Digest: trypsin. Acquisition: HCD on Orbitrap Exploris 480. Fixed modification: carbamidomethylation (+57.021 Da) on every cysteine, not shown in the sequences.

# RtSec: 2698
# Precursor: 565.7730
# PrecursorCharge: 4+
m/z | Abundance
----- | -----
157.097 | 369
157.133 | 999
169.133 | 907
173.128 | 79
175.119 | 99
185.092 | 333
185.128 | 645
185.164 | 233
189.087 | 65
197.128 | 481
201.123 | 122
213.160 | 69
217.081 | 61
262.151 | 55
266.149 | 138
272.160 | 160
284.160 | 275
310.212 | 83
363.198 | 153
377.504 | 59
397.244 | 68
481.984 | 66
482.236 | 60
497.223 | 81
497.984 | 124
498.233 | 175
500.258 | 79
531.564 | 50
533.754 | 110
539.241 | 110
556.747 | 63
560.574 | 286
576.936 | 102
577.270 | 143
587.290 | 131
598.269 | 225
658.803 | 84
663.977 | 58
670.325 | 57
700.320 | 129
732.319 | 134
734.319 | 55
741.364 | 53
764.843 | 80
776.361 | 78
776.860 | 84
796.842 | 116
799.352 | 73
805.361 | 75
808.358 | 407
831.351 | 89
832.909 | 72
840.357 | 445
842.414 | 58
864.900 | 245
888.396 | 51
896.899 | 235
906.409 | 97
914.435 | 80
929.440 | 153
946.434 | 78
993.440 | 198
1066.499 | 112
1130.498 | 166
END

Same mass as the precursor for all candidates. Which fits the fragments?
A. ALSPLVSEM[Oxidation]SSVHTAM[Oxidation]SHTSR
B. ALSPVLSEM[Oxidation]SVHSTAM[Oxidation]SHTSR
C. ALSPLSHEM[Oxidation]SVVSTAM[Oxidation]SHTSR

The peptide is ALSPVLSEM[Oxidation]SVHSTAM[Oxidation]SHTSR (B). b and y ions matched: 17 for A, 23 for B and 13 for C.

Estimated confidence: very high
What each peak is: internal SP-CO (157.097), a2 (157.133), internal PV-CO (169.133), internal LS-CO (173.128), y1 (175.119), internal SP (185.092), b2 (185.128), internal VL-CO (185.164), internal ST (189.087), internal PV (197.128), internal LS (201.123), internal VL (213.160), internal SE (217.081), y2 (262.151), internal SPV-H2O (266.149), b3 (272.160), internal SPV (284.160), internal PVL (310.212), y3 (363.198), y10+++ (377.504), internal LSPV (397.244), y9++ (497.223), y18++++ (497.984), y18++++ isotope (498.233), y4 (500.258), y14+++ (531.564), y10-H2O++ (556.747), y15+++ (560.574), y5 (587.290), y16+++ (598.269), y12++ (658.803), y6-CH4SO (670.325), y13-CH4SO++ (700.320), y13++ (732.319), y6 (734.319), y7-CH4SO (741.364), y14-CH4SO++ (764.843), y14++ (796.842), y7 (805.361), y15-CH4SO++ (808.358), y15-H2O++ (831.351), y15++ (840.357), y8-CH4SO (842.414), y16-CH4SO++ (864.900), y8-H2O (888.396), y16++ (896.899), y8 (906.409), y17-CH4SO++ (914.435), y9-CH4SO (929.440), y17++ (946.434), y9 (993.440), y10-CH4SO (1066.499), y10 (1130.498)